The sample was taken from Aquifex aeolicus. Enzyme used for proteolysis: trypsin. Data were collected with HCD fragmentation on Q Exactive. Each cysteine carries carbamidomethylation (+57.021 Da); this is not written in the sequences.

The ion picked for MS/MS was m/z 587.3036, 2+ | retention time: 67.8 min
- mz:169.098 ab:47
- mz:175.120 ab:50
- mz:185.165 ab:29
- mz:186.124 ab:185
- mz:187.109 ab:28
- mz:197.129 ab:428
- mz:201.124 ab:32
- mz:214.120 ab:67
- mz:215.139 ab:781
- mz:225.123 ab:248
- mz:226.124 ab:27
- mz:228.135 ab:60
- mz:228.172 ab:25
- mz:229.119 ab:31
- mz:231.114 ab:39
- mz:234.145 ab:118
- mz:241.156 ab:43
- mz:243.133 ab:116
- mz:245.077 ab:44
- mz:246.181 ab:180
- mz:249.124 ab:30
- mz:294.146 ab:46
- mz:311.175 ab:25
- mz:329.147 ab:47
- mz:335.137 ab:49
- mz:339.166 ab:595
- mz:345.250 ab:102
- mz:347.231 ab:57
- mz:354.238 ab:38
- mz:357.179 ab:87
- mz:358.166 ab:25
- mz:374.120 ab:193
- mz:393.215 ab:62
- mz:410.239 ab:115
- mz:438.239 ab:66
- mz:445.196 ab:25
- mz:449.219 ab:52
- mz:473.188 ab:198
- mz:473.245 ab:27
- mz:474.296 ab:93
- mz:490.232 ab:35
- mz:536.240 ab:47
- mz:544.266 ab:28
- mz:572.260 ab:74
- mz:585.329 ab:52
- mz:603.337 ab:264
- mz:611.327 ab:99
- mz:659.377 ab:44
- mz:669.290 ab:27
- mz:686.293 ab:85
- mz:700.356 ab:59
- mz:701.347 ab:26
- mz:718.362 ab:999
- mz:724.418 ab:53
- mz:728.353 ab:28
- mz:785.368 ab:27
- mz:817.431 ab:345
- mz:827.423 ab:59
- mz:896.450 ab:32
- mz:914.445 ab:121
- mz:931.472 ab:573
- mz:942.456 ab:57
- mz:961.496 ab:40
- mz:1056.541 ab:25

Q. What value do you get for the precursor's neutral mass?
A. The expression (m/z − 1.00728) × 2 evaluates to 1172.593 Da.

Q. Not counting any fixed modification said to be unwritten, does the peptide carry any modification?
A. No, there is none to report.

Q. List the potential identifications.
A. ELNVDEEVVK
Confidence in the match: 99%

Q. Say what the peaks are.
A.
- y2, 246.18
- y3, 345.25
- y4, 474.30
- y5, 603.34
- y6, 718.36
- y7, 817.43
- y8, 931.47
- b2, 243.13
- b3, 357.18
- y2-H2O, 228.17
- y5-H2O, 585.33
- y6-H2O, 700.36
- y8-NH3, 914.45
- b2-H2O, 225.12
- b3-H2O, 339.17
- b4-H2O, 438.24
- a2, 215.14
- internal-NV-CO, 186.12
- internal-EV-CO, 201.12
- internal-NV, 214.12
- internal-LN, 228.14
- internal-EV, 229.12
- internal-DE, 245.08
- internal-NVD, 329.15
- internal-DEE, 374.12
- internal-VDEE, 473.19

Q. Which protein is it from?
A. HDOD domain-containing protein (aq_478, O66775), residues 337 to 346.